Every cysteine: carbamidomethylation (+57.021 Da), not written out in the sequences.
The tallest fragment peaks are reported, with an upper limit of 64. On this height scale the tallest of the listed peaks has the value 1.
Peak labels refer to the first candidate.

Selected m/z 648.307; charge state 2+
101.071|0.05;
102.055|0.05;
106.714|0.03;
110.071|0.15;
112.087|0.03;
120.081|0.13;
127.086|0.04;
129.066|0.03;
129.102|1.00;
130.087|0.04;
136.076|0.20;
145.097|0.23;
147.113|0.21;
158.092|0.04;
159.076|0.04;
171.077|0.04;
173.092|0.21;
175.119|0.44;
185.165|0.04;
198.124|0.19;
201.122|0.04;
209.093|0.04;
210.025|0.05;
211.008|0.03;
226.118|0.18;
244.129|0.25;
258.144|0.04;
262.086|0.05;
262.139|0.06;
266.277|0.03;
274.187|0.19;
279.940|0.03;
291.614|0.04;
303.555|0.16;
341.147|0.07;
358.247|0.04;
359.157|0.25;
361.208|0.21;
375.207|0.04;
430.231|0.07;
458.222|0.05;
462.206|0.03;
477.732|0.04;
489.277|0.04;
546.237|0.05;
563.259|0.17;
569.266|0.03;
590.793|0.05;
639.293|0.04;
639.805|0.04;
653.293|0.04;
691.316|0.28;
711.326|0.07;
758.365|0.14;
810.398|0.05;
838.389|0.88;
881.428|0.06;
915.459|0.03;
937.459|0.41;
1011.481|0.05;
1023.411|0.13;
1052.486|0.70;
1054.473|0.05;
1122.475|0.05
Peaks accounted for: 175.119: y1 +R, 274.187: y2 +V, 563.259: y4 +CE, 691.316: y5 +Q, 838.389: y6 +F, 937.459: y7 +V, 1052.486: y8 +D, 590.793: y9++ +K, 244.129: b2 +N(deam)K, 359.157: b3 +D, 458.222: b4 +V, 158.092: y1-NH3, 546.237: y4-NH3, 226.118: b2-H2O, 341.147: b3-H2O, 430.231: a4, 639.293: parent-H2O++, 639.805: parent-NH3++, 101.071: immonium Q, 102.055: immonium E, 112.087: immonium R-NH3, 120.081: immonium F
Candidate peptides:
* N(deam)KDVFQCEVR, very high, 99%
PTMs: deamidation on N1; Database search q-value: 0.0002; Protein match: Glia-derived nexin (SERPINE2, P07093); Residues: 130-139; Residues the ladder does not order: C7-E8

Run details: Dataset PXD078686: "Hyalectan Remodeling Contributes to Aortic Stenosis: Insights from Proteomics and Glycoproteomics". The sample was taken from Homo sapiens. Recorded for this sample: material: aortic valve leaflet; extract: 4 M guanidine hydrochloride extract (core matrisome), deglycosylated. Enzyme used for proteolysis: trypsin. Spectra were acquired by HCD fragmentation; the instrument was Q Exactive HF.